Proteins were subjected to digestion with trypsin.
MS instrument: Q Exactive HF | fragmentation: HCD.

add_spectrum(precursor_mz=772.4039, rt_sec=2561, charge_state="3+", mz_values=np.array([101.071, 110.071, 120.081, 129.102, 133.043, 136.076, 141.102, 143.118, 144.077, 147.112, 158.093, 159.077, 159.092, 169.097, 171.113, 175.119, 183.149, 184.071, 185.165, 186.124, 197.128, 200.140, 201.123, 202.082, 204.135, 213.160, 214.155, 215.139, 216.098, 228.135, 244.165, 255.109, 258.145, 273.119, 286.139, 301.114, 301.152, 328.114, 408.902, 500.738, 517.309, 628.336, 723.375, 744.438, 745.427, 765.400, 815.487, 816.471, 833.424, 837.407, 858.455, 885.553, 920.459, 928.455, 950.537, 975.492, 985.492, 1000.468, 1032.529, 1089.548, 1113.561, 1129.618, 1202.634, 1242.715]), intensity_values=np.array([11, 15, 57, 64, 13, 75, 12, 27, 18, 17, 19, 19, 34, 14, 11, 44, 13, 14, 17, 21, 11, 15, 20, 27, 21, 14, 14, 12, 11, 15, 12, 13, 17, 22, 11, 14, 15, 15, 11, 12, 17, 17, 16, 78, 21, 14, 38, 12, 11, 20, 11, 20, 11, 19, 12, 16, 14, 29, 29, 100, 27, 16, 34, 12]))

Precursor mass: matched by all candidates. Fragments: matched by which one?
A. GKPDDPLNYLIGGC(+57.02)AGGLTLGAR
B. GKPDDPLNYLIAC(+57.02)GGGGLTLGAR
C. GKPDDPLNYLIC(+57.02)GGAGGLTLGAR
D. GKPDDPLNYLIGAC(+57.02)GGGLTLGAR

GKPDDPLNYLIGGC(+57.02)AGGLTLGAR (A). b and y ions matched to peaks: 14 for A, 11 for B, 12 for C and 12 for D.

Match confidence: 0.90
Ions assigned:
y12	1089.55
y8	744.44
Y immonium	136.08
y1	175.12
y9	815.49
y13	1202.63
y11	1032.53
b9	1000.47
b10	1113.56
IG-CO internal	143.12
b2	186.12
b8	837.41
y1-NH3	158.09
y5	517.31
y10	975.49
b7	723.38
LN-CO internal	200.14
PDD internal	328.11
LN internal	228.14
b2-NH3	169.10
C(cam) immonium	133.04
LT internal	215.14
b9++	500.74
LT-H2O internal	197.13
IG internal	171.11